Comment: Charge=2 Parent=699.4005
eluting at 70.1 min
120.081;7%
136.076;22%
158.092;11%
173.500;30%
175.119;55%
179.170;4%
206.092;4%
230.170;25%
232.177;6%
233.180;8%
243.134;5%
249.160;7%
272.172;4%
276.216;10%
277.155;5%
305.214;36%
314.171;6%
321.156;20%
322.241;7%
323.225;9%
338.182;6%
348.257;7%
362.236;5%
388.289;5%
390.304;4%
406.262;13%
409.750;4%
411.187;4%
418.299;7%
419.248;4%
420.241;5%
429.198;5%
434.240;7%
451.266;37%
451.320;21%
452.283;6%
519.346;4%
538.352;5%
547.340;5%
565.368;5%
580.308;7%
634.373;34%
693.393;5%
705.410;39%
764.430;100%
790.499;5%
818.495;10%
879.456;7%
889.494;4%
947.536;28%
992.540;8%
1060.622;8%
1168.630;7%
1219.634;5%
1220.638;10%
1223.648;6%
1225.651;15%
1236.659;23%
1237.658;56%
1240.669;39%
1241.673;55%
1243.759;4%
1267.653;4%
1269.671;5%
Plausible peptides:
1. [TMTpro]-TLDAIELYR: firm
Elemental formula: C57[13C]7H105N13[15N]2O19 | Monoisotopic mass: 1396.7887 Da | Precursor error: -1.6 ppm | Matched intensity: 53% | Bond coverage: 8 of 8 | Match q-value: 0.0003 | From protein: WD repeat-containing protein 35 (Wdr35, A6N6J5) | Location: 919-927 | Taxon: Rattus norvegicus | Order taken from the database: none
Assigned peaks:
imm(Y) 136.076
y1-NH3 158.092
y1 175.119
internal-IE 243.134
internal-LY-CO 249.160
internal-LY 277.155
intact tag 305.214
internal-AIE 314.171
y2-NH3 321.156
y2 338.182
b1 406.262
internal-DAIE 429.198
y3-NH3 434.240
y3 451.266
b2 519.346
y4 580.308
b3 634.373
y5 693.393
b4 705.410
y6 764.430
a5 790.499
b5 818.495
y7 879.456
b6 947.536
y8 992.540
b7 1060.622

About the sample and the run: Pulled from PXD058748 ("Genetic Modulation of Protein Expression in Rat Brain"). Species: Rattus norvegicus. Recorded for this sample: material: whole brain. The digest was prepared with trypsin. Data were collected with HCD fragmentation on Orbitrap Fusion.